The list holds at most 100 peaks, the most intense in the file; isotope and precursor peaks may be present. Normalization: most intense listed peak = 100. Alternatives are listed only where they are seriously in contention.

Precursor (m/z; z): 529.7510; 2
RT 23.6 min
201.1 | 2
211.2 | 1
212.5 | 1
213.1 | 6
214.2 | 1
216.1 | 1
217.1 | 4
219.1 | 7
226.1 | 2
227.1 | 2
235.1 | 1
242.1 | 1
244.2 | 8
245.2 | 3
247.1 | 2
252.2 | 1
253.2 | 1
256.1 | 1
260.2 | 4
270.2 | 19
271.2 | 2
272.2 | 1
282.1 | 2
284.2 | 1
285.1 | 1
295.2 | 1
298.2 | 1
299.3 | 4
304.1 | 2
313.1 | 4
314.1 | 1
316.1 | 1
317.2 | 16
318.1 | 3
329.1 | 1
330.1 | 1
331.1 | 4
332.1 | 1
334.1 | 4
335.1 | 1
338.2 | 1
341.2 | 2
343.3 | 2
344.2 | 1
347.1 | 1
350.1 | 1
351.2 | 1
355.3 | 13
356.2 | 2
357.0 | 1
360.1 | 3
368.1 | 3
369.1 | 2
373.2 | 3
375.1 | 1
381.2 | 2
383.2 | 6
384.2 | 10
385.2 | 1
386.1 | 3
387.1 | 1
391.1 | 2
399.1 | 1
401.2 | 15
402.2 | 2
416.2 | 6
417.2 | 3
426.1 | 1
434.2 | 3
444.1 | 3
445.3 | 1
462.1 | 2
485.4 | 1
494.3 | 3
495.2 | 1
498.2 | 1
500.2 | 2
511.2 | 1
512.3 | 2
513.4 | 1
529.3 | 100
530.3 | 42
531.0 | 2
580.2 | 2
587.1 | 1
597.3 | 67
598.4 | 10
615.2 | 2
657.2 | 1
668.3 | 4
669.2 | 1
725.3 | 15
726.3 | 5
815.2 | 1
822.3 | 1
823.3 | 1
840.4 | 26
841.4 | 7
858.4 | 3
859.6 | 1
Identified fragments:
ion	m/z
y2	304.1
y3	401.2
y4	500.2
y5	597.3
y6	668.3
y7	725.3
y8	840.4
b2	219.1
b3	334.1
b4	391.1
b5	462.1
y3-H2O	383.2
y3-NH3	384.2
y5-NH3	580.2
b2-H2O	201.1
b3-H2O	316.1
b5-H2O	444.1
a5	434.2
y3-NH3 13C	385.2
y3 13C	402.2
b5-H2O 13C	445.3
y5 13C	598.4
y6 13C	669.2
y7 13C	726.3
y8 13C	841.4
Top hit: SMDGAPVPER (confidence 99%)
PTMs: none | Monoisotopic mass: 1057.4862 Da | Mass error: +1.1 ppm | Explained intensity: 39% | Bond coverage: 7 of 9 | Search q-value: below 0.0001 | Protein match: 8-amino-7-oxononanoate synthase 2 (bioF, P53556) | Organism: Bacillus subtilis

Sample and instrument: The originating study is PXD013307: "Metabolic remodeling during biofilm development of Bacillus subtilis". organism=Bacillus subtilis subsp. subtilis NCIB 3610 = ATCC 6051 = DSM 10. Cell pellets lysed in 6 M guanidine HCl with heating, methanol precipitation, reduction/alkylation (TCEP/CAA) in urea, overnight trypsin digestion, Strata-X desalting; peptides analysed by nanoLC-MS/MS on Orbitrap instruments. Sample conditions: strain: NCIB 3610; material: pellicle biofilm cells; time: 28 h. Proteins were proteolysed with trypsin. Note that fragmentation was by HCD. Fragment m/z values are accurate only to about 0.5.